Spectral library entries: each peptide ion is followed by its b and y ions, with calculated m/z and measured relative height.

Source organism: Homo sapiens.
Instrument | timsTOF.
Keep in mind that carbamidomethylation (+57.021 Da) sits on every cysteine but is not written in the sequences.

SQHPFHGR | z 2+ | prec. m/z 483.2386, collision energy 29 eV
353.157 62 b3
369.199 46 y3
516.268 54 y4
597.278 31 b5
613.320 100 y5
750.379 18 y6

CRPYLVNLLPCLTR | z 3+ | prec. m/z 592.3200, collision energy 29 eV
452.229 100 b7(2+)
646.334 43 y5
690.339 60 b5
759.418 12 y6
789.408 27 b6
986.545 28 y8
1016.535 97 b8

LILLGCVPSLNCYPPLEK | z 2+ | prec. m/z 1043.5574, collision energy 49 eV
340.259 16 b3
453.344 21 b4
486.292 28 y4
510.365 30 b5
583.345 100 y5
670.396 48 b6
746.408 61 y6
769.464 37 b7
906.439 17 y7
1220.598 31 y10
1317.651 28 y11
1416.719 16 y12
1576.750 10 y13

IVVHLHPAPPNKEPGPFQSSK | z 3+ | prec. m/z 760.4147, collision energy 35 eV
434.264 57 b8(2+)
449.287 39 b4
482.790 72 b9(2+)
562.371 37 b5
652.385 98 b12(2+)
699.430 56 b6
706.862 54 y13(2+)
716.907 69 b13(2+)
750.378 22 y7
847.431 50 y8
867.520 48 b8
976.473 14 y9
984.508 100 y18(2+)
1023.550 53 b19(2+)
1034.042 37 y19(2+)
1175.668 6 b11
1315.664 31 y12

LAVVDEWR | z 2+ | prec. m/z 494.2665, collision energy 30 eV
185.128 28 b2
490.241 26 y3
605.268 87 y4
704.336 48 y5
803.405 44 y6
813.414 23 b7
874.442 100 y7

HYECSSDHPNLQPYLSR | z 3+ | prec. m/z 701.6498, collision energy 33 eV
301.130 20 b2
508.680 20 b8(2+)
544.298 43 y9(2+)
590.203 51 b4
635.351 71 y5
670.770 46 b11(2+)
734.799 78 b12(2+)
763.410 15 y6
764.267 41 b6
837.389 100 y14(2+)
876.494 46 y7
879.294 30 b7
901.910 44 y15(2+)
921.399 18 b15(2+)
983.442 44 y16(2+)
990.537 29 y8
1016.353 23 b8
1087.589 85 y9

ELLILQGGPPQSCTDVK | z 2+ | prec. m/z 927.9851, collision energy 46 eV
243.134 79 b2
356.218 100 b3
469.302 84 b4
582.386 69 b5
622.286 59 y5
709.319 88 y6
710.445 50 b6
824.488 29 b8
837.377 65 y7
934.430 32 y8
1031.483 57 y9
1088.504 48 y10
1145.526 83 y11
1273.584 49 y12
1499.752 23 y14

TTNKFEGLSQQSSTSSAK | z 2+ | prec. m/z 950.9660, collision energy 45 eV
445.241 48 b4
580.294 79 y6
667.326 100 y7
721.352 14 b6
923.443 46 y9
1123.559 37 y11
1180.580 35 y12
1309.623 50 y13

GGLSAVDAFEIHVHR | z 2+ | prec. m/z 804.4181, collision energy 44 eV
312.178 89 y2
315.166 38 b4
386.203 31 b5
411.246 28 y3
485.272 46 b6
548.305 100 y4
661.389 24 y5
790.432 29 y6
818.404 23 b9
937.500 21 y7
1008.537 5 y8
1123.564 17 y9
1197.590 22 b12
1222.633 25 y10

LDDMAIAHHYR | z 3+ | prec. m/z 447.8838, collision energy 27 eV
398.714 97 y6(2+)
475.241 83 y3
557.267 100 y9(2+)
612.300 61 y4
614.780 10 y10(2+)
683.337 57 y5
796.421 77 y6
867.458 50 y7

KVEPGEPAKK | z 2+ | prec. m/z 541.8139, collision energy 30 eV
228.171 45 b2
275.208 37 y2
443.298 36 y4
629.362 35 y6
640.330 28 b6
726.414 100 y7
808.420 55 b8
855.457 39 y8
954.525 82 y9

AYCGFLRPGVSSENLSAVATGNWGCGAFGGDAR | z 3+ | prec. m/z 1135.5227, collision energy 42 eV
475.226 26 y5
622.294 33 y6
748.820 79 y15(2+)
750.353 34 y8
769.856 42 b14(2+)
910.384 17 y9
954.967 100 b18(2+)
967.405 30 y10
1041.010 66 b20(2+)
1153.484 16 y11
1219.582 26 b23(2+)
1267.527 36 y12
1324.549 34 y13
1425.596 13 y14
1465.671 26 b28(2+)